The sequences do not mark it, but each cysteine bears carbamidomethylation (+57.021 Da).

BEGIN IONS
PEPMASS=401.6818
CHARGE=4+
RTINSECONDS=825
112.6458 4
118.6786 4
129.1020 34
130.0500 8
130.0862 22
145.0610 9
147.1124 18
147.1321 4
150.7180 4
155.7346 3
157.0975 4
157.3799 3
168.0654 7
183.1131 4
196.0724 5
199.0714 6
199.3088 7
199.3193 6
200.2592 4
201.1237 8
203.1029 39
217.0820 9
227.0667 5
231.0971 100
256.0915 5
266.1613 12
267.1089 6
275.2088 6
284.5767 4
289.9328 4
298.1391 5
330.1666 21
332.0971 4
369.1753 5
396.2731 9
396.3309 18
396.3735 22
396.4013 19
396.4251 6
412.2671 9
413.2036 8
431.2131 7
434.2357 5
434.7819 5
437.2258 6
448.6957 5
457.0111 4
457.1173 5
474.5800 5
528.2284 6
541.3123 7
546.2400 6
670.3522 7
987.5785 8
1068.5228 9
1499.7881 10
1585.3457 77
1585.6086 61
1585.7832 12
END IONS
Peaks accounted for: 147.1124 -> y(1) +K | 275.2088 -> y(2) +K | 412.2671 -> y(3) +H | 541.3123 -> y(4) +E | 670.3522 -> y(5) +E | 231.0971 -> b(2) +TE | 330.1666 -> b(3) +V | 431.2131 -> b(4) +T | 546.2400 -> b(5) +D | 129.1020 -> y(1)-18 | 130.0862 -> y(1)-17 | 413.2036 -> b(4)-18 | 528.2284 -> b(5)-18 | 203.1029 -> a(2)
Peptide: TEVTDEDGSEEHKK
Certainty: confident
Runners-up: none found
Mods: none
Monoisotopic mass: 1602.7009 Da
Precursor mass error: -1.8 ppm
Bond coverage: 9 of 13
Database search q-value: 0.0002
Neutral mass: 1602.698 Da

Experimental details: The sample was taken from Schistosoma mansoni. Sample conditions: material: esophageal fragment; time: adult, 45 days after mouse infection. The enzyme used for digestion was trypsin.